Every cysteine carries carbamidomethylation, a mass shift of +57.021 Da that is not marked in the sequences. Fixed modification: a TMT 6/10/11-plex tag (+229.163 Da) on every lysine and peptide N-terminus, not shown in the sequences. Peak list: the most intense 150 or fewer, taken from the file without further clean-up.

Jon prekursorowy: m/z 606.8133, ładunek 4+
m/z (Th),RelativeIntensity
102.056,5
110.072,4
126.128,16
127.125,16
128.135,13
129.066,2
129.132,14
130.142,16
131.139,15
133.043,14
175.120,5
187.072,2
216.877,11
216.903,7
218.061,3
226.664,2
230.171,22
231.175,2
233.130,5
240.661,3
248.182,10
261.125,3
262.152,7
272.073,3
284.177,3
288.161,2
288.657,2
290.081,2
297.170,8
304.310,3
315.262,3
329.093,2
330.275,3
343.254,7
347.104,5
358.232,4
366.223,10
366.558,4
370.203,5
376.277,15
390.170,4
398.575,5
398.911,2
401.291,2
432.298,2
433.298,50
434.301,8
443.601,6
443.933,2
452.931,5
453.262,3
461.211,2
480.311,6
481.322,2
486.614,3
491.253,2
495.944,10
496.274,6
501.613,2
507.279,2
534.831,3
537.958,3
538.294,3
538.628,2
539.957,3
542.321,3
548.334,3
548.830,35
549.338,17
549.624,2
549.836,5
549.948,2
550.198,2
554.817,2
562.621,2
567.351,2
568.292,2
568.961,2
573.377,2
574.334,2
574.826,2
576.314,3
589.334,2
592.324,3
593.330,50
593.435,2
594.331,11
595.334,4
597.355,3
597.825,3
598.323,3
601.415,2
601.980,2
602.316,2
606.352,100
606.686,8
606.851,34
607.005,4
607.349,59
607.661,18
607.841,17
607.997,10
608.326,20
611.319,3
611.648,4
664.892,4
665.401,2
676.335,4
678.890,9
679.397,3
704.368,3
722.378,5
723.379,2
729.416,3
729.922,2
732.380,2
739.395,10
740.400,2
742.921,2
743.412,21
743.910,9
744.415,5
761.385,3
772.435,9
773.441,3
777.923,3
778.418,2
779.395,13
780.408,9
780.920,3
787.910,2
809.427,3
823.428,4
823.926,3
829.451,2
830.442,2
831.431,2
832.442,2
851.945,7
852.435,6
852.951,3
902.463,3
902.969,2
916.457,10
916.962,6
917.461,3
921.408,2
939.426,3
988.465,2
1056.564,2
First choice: IHSGDKPYECGECGK (confidence 0.99)
Mods: only the fixed ones; Monoisotopic mass: 2423.2182 Da; Error: +2.4 ppm; Intensity explained: 52%; Bonds covered: 13 of 14; Residues whose order the peaks leave open: G4-D5
Interpreted peaks: 433.298 = y2+, 593.330 = y3+, 548.830 = b6++, 230.171 = tag ion, 743.412 = b9++, 127.125 = reporter ion, 126.128 = reporter ion, 130.142 = reporter ion, 131.139 = reporter ion, 376.277 = y1+, 129.132 = reporter ion, 133.043 = C(cam) immonium, 779.395 = y5+, 128.135 = reporter ion, 594.331 = y3+ isotope, 366.223 = b6+++, 739.395 = b5+, 495.944 = b9+++, 916.457 = b12++, 743.910 = b9++ isotope, 678.890 = b8++, 297.170 = y3++, 434.301 = y2+ isotope, 851.945 = b11++, 343.254 = b1+, 480.311 = b2+, 916.962 = b12++ isotope, 496.274 = b9+++ isotope, 347.104 = int ECG, 722.378 = y4+, 744.415 = b9++ 2nd isotope, 233.130 = int PY-CO, 452.931 = b8+++, 102.056 = E immonium, 398.575 = b7+++, 370.203 = b5++, 110.072 = H immonium, 366.558 = b6+++ isotope, 390.170 = int PYE, 823.428 = b10++, 595.334 = y3+ 2nd isotope, 597.355 = b7++, 240.661 = b2++, 453.262 = b8+++ isotope, 917.461 = b12++ 2nd isotope, 823.926 = b10++ isotope, 939.426 = y6+, 261.125 = int PY, 272.073 = int EC-H2O, 679.397 = b8++ isotope, 284.177 = b3++, 704.368 = y4-H2O+, 315.262 = a1+, 218.061 = int CG, 761.385 = y5-H2O+, 290.081 = int EC, 329.093 = int ECG-H2O, 602.316 = p-H2O++++, 568.292 = b11+++, 231.175 = tag ion isotope, 723.379 = y4+ isotope, 288.657 = y3-NH3++, 398.911 = b7+++ isotope, 740.400 = b5+ isotope, 461.211 = y6-H2O++, 187.072 = int GE, 567.351 = b3+, 921.408 = y6-H2O+, 550.198 = int PYEC, 562.621 = y10+++

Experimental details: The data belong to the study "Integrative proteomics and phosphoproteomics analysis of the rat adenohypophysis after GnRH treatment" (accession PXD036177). Organism: Rattus norvegicus. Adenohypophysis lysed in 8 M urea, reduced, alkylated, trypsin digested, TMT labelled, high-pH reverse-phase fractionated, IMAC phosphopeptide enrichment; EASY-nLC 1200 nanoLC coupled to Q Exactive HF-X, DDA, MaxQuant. Conditions of this sample: material: adenohypophysis; multiplexed conditions: negative control and GnRH (gonadorelin) treated. Protease: trypsin. Ion dissociation was performed by HCD.